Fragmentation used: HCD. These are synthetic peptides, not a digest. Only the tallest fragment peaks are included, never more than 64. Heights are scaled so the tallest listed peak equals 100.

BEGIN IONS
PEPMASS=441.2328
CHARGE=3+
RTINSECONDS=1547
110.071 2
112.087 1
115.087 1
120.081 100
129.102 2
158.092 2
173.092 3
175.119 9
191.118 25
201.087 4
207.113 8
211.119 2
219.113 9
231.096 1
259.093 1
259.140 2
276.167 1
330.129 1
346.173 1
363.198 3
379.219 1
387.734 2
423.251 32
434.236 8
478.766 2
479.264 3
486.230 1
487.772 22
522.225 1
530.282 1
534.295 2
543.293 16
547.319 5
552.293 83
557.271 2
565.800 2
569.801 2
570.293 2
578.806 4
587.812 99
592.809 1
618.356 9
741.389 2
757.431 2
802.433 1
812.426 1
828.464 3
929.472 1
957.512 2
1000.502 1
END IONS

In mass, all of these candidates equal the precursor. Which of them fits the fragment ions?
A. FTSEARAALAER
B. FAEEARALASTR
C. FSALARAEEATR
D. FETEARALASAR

Candidate B.

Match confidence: secure, 99%
Fragment ions:
mz,ion
175.119,y1
276.167,y2
363.198,y3
434.236,y4
547.319,y5
618.356,y6
387.734,y7^2+
423.251,y8^2+
487.772,y9^2+
552.293,y10^2+
587.812,y11^2+
219.113,b2
158.092,y1-NH3
259.140,y2-NH3
346.173,y3-NH3
757.431,y7-NH3
379.219,y7-NH3^2+
828.464,y8-NH3
957.512,y9-NH3
478.766,y9-H2O^2+
543.293,y10-H2O^2+
578.806,y11-H2O^2+
191.118,a2
173.092,internal AE-CO
201.087,internal AE
231.096,internal EE-CO
259.093,internal EE
330.129,internal AEE
486.230,internal EEAR
112.087,imm. R-NH3
120.081,imm. F
479.264,y9-H2O^2+ M+1